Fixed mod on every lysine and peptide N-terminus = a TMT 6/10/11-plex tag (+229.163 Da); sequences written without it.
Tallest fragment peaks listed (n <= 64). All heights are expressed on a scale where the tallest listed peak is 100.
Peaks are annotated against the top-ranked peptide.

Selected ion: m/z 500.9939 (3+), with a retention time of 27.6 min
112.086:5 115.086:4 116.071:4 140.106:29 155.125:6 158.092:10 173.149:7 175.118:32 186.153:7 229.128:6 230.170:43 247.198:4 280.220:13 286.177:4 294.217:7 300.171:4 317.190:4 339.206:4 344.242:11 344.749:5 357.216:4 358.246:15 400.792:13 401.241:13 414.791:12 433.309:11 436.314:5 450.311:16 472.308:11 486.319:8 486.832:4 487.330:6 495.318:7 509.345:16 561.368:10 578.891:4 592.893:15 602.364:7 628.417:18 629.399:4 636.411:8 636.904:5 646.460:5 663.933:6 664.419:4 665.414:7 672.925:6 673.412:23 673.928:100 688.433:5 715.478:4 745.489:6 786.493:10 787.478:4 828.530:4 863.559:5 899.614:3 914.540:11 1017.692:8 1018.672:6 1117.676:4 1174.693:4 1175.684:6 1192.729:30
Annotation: 175.118: y1 +R; 602.364: y5; 673.412: y6 +A; 786.493: y7 +L; 914.540: y8 +Q; 294.217: b1^2+ +K; 715.478: b2 +Q; 358.246: b2^2+; 414.791: b3^2+ +L; 899.614: b4 +A; 450.311: b4^2+; 663.933: b8^2+; 158.092: y1-17; 495.318: precursor-17^3+; 112.086: Imm-R-17; 230.170: tag ion
Best hit: KQLAVNLTR (secure, 98%)
Mods: only the fixed ones
Elemental formula: C61[13C]8H123N17[15N]2O17
Monoisotopic mass: 1499.9553 Da
Backbone bonds with an ion: 5 of 8
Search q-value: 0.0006
Source protein: Methyltransferase-like protein 25B (METTL25B, Q96FB5)

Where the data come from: Organisms in this study: Homo sapiens and Rattus norvegicus. Protease: Arg-C. Note that the data were acquired on Orbitrap Fusion Lumos with HCD fragmentation.